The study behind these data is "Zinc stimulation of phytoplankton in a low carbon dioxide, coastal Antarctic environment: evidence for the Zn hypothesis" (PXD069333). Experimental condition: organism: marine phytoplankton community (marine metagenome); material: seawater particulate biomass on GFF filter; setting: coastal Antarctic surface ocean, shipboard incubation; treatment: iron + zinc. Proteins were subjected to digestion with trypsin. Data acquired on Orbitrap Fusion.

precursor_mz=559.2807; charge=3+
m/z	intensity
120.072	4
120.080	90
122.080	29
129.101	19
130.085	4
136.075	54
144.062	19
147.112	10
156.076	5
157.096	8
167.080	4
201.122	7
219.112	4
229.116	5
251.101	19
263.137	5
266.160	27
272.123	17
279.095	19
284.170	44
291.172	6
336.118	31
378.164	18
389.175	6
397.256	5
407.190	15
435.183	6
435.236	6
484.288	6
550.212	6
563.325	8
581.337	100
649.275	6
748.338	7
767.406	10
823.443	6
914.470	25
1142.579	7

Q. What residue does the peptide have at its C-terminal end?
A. Lysine (K)

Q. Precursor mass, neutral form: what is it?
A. The neutral mass is 1674.820 Da, from (m/z − 1.00728) × 3.

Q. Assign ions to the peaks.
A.
| m/z | ion |
|---|---|
| 581.337 | y5 |
| 120.080 | immonium F |
| 136.075 | immonium Y |
| 284.170 | y2 |
| 336.118 | internal-GDY |
| 266.160 | y2-H2O |
| 914.470 | y8 |
| 279.095 | internal-DY |
| 129.101 | a2 |
| 251.101 | internal-DY-CO |
| 378.164 | internal-DYV |
| 272.123 | b3 |
| 407.190 | a4 |
| 147.112 | y1 |
| 767.406 | y7 |
| 157.096 | b2 |
| 563.325 | y5-H2O |
| 1142.579 | y10 |
| 201.122 | internal-SI |
| 649.275 | b6 |
| 435.183 | b4 |
| 291.172 | y5²⁺ |
| 435.236 | internal-PSIH |
| 484.288 | y4 |
| 263.137 | internal-YV |
| 397.256 | y3 |
| 229.116 | internal-DI |
| 130.085 | y1-NH3 |
| 219.112 | internal-FA |

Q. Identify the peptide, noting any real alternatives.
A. VGDYVDIFAN(deam)PSIHK, 0.98

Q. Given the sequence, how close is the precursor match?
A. Calculated m/z: 559.2824; error: -3.0 ppm.

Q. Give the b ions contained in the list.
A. b2, b3, b4 and b6.